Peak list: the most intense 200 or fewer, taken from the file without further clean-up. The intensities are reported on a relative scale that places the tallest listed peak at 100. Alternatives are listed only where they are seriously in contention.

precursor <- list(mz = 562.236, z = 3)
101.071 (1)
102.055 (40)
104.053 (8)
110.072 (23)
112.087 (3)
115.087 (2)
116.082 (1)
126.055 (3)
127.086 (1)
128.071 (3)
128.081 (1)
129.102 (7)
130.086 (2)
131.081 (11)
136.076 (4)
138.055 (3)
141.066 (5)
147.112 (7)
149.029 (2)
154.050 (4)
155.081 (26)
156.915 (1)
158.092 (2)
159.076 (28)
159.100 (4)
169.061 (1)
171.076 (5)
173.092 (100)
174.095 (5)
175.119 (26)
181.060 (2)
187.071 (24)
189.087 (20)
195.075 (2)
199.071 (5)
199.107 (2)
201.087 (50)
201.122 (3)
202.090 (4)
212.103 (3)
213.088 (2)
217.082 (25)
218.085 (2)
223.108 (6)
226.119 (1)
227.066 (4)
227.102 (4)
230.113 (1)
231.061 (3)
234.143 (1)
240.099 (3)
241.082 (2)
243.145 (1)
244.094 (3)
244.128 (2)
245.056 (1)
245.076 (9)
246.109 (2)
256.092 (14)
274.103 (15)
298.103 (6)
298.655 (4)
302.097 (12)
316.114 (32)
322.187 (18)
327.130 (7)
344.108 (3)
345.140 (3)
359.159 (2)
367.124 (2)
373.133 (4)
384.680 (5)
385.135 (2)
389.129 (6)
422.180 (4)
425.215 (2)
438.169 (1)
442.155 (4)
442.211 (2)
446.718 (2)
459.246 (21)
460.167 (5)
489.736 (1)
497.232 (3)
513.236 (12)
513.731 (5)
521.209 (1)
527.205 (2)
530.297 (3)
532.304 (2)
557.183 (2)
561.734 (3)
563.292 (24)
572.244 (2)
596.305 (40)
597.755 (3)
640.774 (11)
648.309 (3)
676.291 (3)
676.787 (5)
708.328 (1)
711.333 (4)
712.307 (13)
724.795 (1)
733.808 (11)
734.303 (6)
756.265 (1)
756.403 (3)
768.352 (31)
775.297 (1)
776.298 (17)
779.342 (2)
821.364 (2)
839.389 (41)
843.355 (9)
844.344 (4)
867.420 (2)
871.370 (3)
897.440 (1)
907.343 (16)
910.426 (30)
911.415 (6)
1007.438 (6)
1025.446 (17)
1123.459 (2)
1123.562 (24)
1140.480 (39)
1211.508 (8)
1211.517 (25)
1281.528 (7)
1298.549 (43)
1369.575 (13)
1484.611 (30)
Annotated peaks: y1 175.12, y2 322.19, y3 459.25, y4 596.31, y4(2+) 298.66, y5 711.33, y6 768.35, y6(2+) 384.68, y7 839.39, y8 910.43, y9 1025.45, y10 1140.48, y11 1211.52, y12 1298.55, y13 1369.58, y14 1484.61, b2 201.09, b3 316.11, y1-NH3 158.09, y9-H2O 1007.44, y10-NH3 1123.46, y12-NH3 1281.53, y12-H2O(2+) 640.77, y13-H2O(2+) 676.29, y13-NH3(2+) 676.79, y14-H2O(2+) 733.81, b3-H2O 298.10, b6-H2O 527.21, a2 173.09, internal-AS-CO 131.08, internal-AS-H2O 141.07, internal-AS 159.08, internal-DA 187.07, internal-ASA-H2O 212.10, internal-ED-CO 217.08, internal-ED-H2O 227.07, internal-ASA 230.11, internal-DD 231.06, internal-AGD 244.09, internal-ED 245.08, internal-DAS-H2O 256.09, internal-DAS 274.10, internal-ADD 302.10, internal-DASA 345.14, internal-ADDA 373.13, internal-SADD 389.13, E immonium 102.06, H immonium 110.07, R-NH3 immonium 112.09, a2 13C 174.10, b2 13C 202.09, internal-ED-CO 13C 218.09, y14-H2O(2+) 13C 734.30
Rank 1: AEDASADDAAGDHHFR
P(correct): 99%
Elemental formula: C68H97N23O28; Calculated monoisotopic mass: 1683.6873 Da; Matched intensity: 71%; Cleavages seen: 14 of 15; Protein's organism: Danio rerio

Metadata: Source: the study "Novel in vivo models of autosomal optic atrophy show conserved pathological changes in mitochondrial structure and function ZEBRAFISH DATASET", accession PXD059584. Organism of origin: Danio rerio. Sample details: material: larval heads. The digestion used trypsin. Analysis was carried out on Q Exactive. Charge deconvolution was applied to those fragments whose charge was readable.